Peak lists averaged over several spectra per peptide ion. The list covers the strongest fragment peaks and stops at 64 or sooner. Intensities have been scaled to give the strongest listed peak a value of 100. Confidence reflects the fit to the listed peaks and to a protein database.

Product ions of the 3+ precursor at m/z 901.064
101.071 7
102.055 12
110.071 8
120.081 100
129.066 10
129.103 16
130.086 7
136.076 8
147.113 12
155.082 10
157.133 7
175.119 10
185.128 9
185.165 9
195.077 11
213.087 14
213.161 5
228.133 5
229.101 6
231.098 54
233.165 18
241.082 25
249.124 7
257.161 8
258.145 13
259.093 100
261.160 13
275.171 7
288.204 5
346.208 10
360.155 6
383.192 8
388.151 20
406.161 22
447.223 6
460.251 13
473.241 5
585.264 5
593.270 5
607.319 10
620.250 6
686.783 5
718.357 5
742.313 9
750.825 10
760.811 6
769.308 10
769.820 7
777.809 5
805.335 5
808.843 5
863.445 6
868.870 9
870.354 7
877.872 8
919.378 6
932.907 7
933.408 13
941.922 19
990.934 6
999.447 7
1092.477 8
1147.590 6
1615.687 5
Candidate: EEFLADNPGIDAEDANVQQFNAQK + a potassium ion in place of a proton (+37.956 Da) (site open), probability 99%
Source protein: Acidic protein MsyB (msyB, P25738)
Annotation: 147.113 y1; 275.171 y2; 346.208 y3; 460.251 y4; 607.319 y5; 863.445 y7; 1147.590 y10; 750.825 y13++; 1615.687 y14; 941.922 y17++; 259.093 b2; 406.161 b3; 129.103 y1-H2O; 130.086 y1-NH3; 257.161 y2-H2O; 258.145 y2-NH3; 718.357 y6-NH3; 473.241 y8-NH3++; 742.313 y13-NH3++; 932.907 y17-H2O++; 933.408 y17-NH3++; 241.082 b2-H2O; 388.151 b3-H2O; 102.055 a1; 231.098 a2; 155.082 internal PG; 157.133 internal LA-CO; 185.128 internal LA; 228.133 internal VQ; 233.165 internal FL-CO; 261.160 internal FL; 383.192 internal PGID; 447.223 internal FLAD; 101.071 imm Q; 120.081 imm F

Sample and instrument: Organism of origin: Escherichia coli. Acquired with HCD fragmentation.